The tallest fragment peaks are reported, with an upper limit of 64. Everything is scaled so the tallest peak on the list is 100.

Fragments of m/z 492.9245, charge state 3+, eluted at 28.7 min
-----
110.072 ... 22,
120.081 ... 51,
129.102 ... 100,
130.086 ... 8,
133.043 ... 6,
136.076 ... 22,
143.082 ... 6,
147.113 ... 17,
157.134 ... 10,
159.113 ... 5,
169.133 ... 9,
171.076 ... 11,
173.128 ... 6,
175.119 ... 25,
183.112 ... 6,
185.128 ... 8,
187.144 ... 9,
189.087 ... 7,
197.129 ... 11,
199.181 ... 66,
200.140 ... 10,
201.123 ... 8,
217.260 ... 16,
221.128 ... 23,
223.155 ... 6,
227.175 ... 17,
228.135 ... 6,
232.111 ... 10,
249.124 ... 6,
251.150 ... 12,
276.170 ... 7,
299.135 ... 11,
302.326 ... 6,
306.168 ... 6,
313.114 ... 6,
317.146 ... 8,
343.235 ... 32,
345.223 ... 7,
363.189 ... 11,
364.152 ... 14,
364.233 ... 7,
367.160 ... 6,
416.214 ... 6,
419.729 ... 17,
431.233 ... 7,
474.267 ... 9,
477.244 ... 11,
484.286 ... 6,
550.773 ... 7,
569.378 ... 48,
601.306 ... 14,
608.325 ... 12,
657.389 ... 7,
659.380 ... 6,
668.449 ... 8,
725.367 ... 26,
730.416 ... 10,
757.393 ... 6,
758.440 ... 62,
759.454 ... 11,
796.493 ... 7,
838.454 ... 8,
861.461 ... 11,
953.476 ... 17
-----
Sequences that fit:
1. FKTFDLGGHEVAR (confident, 99%)
Modified residues: none; Molecular formula: C67H101N19O19; Monoisotopic mass: 1475.7521 Da; Explained intensity: 27%; Observed mass: 1475.752 Da; Order not fixed by the main ion series: F1-K2, V11-A12
Fragment ions: 110.07 = H immonium, 120.08 = F immonium, 175.12 = y1, 228.14 = LGG internal, 276.17 = b2, 306.17 = y5^2, 345.22 = y3, 363.19 = y7^2, 364.15 = TFD internal, 419.73 = y8^2, 474.27 = y4, 477.24 = y9^2, 550.77 = y10^2, 601.31 = y11^2, 725.37 = y7, 838.45 = y8, 953.48 = y9

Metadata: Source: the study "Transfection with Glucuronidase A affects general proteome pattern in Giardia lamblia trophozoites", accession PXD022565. Sample organism: Giardia duodenalis assemblage B. Experimental condition: strain: WBC6; material: trophozoites; genotype: wild type (untransfected); medium: modified TYI-S-33. Protease: trypsin. Acquisition: HCD on Q Exactive HF.